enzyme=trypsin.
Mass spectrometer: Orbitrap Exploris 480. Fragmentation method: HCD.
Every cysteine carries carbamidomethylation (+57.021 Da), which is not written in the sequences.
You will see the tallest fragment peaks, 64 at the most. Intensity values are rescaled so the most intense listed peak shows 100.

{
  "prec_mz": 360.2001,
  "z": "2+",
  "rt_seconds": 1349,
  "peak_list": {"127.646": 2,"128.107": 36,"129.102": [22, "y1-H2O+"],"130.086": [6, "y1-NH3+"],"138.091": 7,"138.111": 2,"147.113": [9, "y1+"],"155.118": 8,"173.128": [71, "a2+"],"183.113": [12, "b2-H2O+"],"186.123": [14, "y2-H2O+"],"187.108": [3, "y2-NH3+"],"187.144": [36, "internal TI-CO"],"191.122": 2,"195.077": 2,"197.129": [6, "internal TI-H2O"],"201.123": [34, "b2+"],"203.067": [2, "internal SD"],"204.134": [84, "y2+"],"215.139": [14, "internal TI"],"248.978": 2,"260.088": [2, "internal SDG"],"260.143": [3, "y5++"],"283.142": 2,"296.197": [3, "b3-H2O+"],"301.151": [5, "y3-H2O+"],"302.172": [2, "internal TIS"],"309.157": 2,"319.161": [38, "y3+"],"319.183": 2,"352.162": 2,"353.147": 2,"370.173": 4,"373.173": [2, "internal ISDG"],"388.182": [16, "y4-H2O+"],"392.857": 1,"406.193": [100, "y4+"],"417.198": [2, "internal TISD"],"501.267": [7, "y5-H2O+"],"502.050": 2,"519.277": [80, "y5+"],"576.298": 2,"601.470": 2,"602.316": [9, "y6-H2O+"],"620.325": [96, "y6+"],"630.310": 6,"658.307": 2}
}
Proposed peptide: VTISDGK (confidence 99%)
Molecular formula: C30H54N8O12
Backbone bonds with an ion: 6 of 6
Observed mass: 718.386 Da